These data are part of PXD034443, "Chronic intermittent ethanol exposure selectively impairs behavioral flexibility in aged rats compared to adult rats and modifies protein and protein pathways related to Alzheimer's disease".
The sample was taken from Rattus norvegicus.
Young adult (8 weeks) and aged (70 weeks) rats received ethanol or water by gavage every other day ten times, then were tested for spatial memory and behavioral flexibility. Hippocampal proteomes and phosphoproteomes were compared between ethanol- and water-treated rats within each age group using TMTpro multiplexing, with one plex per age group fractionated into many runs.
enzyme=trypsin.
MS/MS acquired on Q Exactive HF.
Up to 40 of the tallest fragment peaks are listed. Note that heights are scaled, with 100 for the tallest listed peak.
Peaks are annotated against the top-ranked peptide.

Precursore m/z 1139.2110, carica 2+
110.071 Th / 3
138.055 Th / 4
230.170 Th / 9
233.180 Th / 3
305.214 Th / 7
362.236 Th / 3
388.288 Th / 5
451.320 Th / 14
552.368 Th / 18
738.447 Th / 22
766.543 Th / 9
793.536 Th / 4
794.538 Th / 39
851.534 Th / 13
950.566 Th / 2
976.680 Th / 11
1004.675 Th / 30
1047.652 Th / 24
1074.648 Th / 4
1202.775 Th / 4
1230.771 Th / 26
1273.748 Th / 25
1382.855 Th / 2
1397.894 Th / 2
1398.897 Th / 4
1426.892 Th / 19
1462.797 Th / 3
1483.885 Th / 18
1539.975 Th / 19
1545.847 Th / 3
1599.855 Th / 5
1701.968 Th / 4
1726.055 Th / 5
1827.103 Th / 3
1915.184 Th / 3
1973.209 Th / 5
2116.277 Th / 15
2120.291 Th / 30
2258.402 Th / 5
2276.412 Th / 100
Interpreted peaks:
451.320 → y1
552.368 → y2
738.447 → y3
851.534 → y4
1047.652 → y6
1273.748 → y8
1483.885 → y10
362.236 → b1
794.538 → b2
1004.675 → b4
1230.771 → b6
1426.892 → b8
1539.975 → b9
1726.055 → b10
1827.103 → b11
766.543 → a2
976.680 → a4
1202.775 → a6
1398.897 → a8
305.214 → intact tag
Possible identities: {"(+304.21)-GK(+304.21)PLPEPVLWTK(+304.21)": "99%"}
Formula: C90[13C]21H180N18[15N]6O25; Matched intensity: 60%; Bond coverage: 8 of 11; Protein match: Cell adhesion molecule 2 (Cadm2, Q1WIM2); Organism: Rattus norvegicus; Order not shown by the fragments: P3-L4, P5-E6, P7-V8